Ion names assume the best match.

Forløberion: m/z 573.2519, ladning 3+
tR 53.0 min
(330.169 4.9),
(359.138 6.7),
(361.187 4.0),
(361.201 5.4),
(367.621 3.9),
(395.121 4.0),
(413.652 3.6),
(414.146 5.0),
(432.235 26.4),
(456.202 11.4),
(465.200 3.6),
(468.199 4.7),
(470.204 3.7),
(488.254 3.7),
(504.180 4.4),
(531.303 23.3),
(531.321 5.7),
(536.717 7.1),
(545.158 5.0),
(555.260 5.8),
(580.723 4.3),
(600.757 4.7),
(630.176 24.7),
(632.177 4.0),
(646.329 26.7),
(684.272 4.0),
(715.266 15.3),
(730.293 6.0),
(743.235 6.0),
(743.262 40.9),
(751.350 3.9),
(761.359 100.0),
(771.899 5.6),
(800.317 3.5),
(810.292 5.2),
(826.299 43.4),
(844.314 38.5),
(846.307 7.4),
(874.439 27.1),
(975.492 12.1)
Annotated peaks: 361.201: y2+; 432.235: y3+; 531.303: y4+; 646.329: y5+; 761.359: y6+; 874.439: y7+; 975.492: y8+; 488.254: y8++; 630.176: b5+; 743.262: b6+; 844.314: b7+; 536.717: b9++; 826.299: b7-H2O+; 413.652: b7-H2O++; 715.266: a6+; 330.169: internal-TID
Proposed peptide: C[Carbamidomethyl]DHC[Carbamidomethyl]GITIDDVAWR
Confidence: very high, 99%
Mods: carbamidomethylation on C1 and carbamidomethylation on C4
Molecular formula: C71H108N22O24S2
Theoretical neutral mass: 1716.7348 Da
Precursor error: -0.6 ppm
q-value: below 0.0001

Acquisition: The sample comes from Adineta vaga. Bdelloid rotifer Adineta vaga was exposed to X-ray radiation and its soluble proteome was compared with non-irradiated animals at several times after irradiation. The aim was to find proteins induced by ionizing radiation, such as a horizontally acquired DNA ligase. Sample details: material: whole animal soluble protein extract. Peptides were generated by digestion with trypsin. Spectra from timsTOF Pro.